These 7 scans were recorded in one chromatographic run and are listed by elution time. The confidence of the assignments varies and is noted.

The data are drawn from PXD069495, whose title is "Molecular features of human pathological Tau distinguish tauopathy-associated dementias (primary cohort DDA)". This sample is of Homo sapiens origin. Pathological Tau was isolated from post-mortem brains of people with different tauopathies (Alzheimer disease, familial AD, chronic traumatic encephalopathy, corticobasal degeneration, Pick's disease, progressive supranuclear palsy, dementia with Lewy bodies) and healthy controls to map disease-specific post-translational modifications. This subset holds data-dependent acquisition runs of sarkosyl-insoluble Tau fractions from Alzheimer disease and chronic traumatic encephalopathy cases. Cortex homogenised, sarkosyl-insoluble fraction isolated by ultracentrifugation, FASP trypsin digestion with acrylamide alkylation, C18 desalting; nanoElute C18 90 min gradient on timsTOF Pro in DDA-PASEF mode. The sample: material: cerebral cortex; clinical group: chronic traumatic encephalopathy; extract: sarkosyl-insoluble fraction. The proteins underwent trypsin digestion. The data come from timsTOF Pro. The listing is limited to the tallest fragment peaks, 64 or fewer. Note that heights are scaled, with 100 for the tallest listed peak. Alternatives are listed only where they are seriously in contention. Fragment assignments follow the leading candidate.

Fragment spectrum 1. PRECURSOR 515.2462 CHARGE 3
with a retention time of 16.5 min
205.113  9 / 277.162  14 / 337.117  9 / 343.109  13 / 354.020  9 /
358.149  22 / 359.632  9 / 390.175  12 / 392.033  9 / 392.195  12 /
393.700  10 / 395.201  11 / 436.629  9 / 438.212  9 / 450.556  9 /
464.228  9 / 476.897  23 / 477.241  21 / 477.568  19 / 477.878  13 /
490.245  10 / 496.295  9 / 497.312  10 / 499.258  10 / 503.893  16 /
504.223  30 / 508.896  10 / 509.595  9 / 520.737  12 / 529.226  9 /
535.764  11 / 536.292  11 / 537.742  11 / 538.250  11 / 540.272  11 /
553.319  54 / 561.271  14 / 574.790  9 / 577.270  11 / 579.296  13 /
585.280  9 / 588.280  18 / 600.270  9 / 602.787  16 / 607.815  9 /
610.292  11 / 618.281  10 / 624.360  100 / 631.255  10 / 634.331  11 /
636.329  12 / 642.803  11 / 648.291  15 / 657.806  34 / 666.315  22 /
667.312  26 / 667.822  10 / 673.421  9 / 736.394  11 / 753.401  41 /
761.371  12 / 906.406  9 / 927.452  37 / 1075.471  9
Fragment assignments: 496.295: y4, 553.319: y5, 277.162: y5 2+, 624.360: y6, 753.401: y7, 927.452: y8, 464.228: y8 2+, 537.742: y9 2+, 536.292: y5-NH3, 529.226: y9-NH3 2+, 642.803: y11-NH3 2+
Best candidate: NQQVM(+15.99)C(+71.04)EAGLHAR (confidence 99%)
Mods: oxidation on M5 and propionamide on C6
Monoisotopic mass: 1542.7031 Da
Mass error: +8.8 ppm
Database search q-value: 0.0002
Observed mass: 1542.717 Da

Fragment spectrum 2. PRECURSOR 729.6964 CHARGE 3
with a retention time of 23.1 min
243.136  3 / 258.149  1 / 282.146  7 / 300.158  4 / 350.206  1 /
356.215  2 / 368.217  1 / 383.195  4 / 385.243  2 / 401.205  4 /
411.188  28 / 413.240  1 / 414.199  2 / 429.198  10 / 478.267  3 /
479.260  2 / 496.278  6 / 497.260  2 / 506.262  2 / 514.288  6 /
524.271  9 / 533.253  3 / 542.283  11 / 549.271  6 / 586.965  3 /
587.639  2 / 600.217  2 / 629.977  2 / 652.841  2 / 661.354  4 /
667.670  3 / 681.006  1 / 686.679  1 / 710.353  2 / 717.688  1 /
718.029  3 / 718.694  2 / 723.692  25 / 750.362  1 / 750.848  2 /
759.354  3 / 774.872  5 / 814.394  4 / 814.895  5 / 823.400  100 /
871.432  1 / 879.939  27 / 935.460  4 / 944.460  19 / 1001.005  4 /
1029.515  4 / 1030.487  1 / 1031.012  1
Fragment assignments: 629.977: y16 3+, 300.158: b3, 429.198: b4, 282.146: b3-H2O, 411.188: b4-H2O, 401.205: a4, 723.692: precursor-H2O 3+
Best candidate: GLEEVQWC(+71.04)LEQLLTSPSPS (confidence 60%)
Observed mass: 2186.067 Da

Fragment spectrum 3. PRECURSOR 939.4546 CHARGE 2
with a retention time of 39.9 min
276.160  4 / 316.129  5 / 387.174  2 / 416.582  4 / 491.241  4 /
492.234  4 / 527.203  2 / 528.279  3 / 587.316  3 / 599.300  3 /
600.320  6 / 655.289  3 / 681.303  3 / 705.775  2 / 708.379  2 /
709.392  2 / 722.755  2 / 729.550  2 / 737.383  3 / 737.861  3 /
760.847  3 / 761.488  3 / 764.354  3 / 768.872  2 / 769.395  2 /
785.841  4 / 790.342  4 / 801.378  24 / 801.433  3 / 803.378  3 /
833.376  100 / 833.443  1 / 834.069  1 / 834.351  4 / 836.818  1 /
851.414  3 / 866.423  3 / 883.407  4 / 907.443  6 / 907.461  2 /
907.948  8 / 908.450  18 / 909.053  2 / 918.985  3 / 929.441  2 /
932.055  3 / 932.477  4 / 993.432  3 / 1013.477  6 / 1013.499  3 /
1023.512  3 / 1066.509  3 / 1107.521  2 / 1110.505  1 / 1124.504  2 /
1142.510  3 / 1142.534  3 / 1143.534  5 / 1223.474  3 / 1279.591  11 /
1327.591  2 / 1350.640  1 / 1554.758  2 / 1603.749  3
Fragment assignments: 276.160: y2, 492.234: y4, 655.289: y5, 1013.477: y9, 1142.510: y10, 1279.591: y11, 1350.640: y12, 833.376: y15 2+, 528.279: b5, 1023.512: b10, 1110.505: b11, 1124.504: y10-H2O, 801.378: y15-CH4SO 2+
Best candidate: LVPM(+15.99)AAHEASSLYSEEK (confidence 99%)
Mods: oxidation on M4
Monoisotopic mass: 1876.8877 Da
Mass error: +3.7 ppm
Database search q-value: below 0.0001
Observed mass: 1876.895 Da

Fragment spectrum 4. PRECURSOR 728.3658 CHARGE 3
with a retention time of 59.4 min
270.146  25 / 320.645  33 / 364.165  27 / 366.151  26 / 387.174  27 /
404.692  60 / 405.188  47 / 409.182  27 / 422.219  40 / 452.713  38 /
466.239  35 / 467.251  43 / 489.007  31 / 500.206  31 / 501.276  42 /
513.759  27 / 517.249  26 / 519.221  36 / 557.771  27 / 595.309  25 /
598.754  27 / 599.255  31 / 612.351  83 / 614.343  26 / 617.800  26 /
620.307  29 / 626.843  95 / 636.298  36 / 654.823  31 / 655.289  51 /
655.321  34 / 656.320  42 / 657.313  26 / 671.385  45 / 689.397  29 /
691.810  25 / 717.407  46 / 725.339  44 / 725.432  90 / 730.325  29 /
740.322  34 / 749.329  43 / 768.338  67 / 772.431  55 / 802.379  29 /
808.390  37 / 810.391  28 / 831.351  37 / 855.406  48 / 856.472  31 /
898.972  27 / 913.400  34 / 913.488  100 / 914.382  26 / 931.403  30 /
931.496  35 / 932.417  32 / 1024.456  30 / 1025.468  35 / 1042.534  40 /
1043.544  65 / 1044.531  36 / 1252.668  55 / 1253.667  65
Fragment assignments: 612.351: y5, 725.432: y6, 856.472: y7, 913.488: y8, 1042.534: y9, 1252.668: y11, 626.843: y11 2+, 656.320: b6, 931.403: b8, 595.309: y5-NH3, 913.400: b8-H2O, 914.382: b8-NH3, 466.239: internal LSHQ, 1253.667: y11 M+1
Best candidate: VAHSFNC(+71.04)TPIEGMLSHQLK (confidence 90%)
Mods: propionamide on C7
Monoisotopic mass: 2182.0663 Da
Mass error: +4.2 ppm
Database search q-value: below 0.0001
Observed mass: 2182.076 Da

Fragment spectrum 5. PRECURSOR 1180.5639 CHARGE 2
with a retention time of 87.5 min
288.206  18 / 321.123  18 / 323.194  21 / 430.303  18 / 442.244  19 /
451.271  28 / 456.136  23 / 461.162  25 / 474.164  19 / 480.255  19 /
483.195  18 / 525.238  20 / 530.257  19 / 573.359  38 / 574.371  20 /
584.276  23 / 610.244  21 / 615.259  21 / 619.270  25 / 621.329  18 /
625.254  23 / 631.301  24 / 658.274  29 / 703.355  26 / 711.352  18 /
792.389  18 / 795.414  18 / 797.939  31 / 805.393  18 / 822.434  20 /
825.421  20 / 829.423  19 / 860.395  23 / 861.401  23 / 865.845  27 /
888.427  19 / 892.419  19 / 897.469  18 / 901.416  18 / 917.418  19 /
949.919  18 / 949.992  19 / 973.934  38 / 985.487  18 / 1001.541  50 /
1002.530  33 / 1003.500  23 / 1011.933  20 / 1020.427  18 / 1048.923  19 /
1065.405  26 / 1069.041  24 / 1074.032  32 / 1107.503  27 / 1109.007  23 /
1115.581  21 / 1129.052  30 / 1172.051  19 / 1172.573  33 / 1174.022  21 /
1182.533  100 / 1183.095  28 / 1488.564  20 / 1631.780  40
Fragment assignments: 573.359: y5, 1001.541: y9, 1115.581: y10, 1631.780: y14, 711.352: b7-H2O, 1172.051: precursor-NH3 2+
Best candidate: GVEGTWVDIC(+71.04)NNPAMEAEILK (confidence 60%)
Observed mass: 2359.113 Da

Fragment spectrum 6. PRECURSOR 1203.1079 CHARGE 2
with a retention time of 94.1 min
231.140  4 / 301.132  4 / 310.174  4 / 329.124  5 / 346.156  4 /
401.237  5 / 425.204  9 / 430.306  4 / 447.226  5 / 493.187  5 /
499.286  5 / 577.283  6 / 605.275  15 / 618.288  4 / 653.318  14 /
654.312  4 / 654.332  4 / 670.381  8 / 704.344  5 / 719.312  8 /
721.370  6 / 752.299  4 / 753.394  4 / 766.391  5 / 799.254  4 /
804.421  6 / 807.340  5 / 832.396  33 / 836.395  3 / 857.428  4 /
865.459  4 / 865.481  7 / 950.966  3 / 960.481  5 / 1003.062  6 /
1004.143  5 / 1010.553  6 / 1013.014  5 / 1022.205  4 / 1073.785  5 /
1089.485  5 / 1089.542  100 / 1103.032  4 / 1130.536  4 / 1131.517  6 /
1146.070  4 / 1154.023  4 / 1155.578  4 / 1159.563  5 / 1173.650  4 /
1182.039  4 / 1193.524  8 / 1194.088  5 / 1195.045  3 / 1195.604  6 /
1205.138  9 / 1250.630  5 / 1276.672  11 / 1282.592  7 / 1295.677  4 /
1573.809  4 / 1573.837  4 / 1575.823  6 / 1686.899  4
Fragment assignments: 310.174: y2, 425.204: y3, 653.318: y5, 766.391: y6, 865.459: y7, 1573.809: y14, 1686.899: y15, 1089.542: y19 2+, 719.312: b6, 832.396: b7, 1130.536: b10, 1194.088: precursor-H2O 2+, 329.124: internal PGC(+71.04), 605.275: internal PGC(+71.04)YL
Best candidate: VQPGC(+71.04)YLPSNPEAIVLDIDYK (confidence 90%)
Mods: propionamide on C5
Monoisotopic mass: 2404.1984 Da
Mass error: +1.2 ppm
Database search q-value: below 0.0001
Observed mass: 2404.201 Da

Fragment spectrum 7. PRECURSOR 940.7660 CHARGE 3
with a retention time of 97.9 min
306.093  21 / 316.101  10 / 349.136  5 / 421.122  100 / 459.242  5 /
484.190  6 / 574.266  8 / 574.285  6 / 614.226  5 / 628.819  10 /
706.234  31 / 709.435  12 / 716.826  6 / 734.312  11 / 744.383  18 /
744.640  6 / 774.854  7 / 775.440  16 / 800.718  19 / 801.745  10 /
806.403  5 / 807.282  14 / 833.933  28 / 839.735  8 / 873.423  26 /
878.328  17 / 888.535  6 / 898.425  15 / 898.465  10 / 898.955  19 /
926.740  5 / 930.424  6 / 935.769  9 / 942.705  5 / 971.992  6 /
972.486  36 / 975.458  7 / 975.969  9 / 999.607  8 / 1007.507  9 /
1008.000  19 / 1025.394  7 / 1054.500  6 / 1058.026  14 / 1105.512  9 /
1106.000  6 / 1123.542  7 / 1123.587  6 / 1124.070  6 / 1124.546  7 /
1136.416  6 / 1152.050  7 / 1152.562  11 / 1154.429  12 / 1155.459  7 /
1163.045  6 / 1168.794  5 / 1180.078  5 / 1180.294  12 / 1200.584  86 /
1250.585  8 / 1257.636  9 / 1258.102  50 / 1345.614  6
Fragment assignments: 459.242: y3, 574.266: y4, 744.383: y6, 873.423: y7, 972.486: y8, 628.819: y11 2+, 833.933: y15 2+, 898.465: y16 2+, 971.992: y17 2+, 1007.507: y18 2+, 1058.026: y19 2+, 1123.542: y20 2+, 1152.050: y21 2+, 1200.584: y22 2+, 1258.102: y23 2+, 306.093: b2, 421.122: b3, 706.234: b6, 807.282: b7, 878.328: b8, 1025.394: b9, 1154.429: b10, 1136.416: b10-H2O, 1008.000: y18 2+ M+1, 1152.562: y21 2+ M+1
Best candidate: MC(+71.04)DPGMTAFEPEALGNLVEGLDFHR (confidence 99%)
Mods: propionamide on C2
Monoisotopic mass: 2819.2717 Da
Mass error: +1.6 ppm
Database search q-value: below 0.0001
Observed mass: 2819.276 Da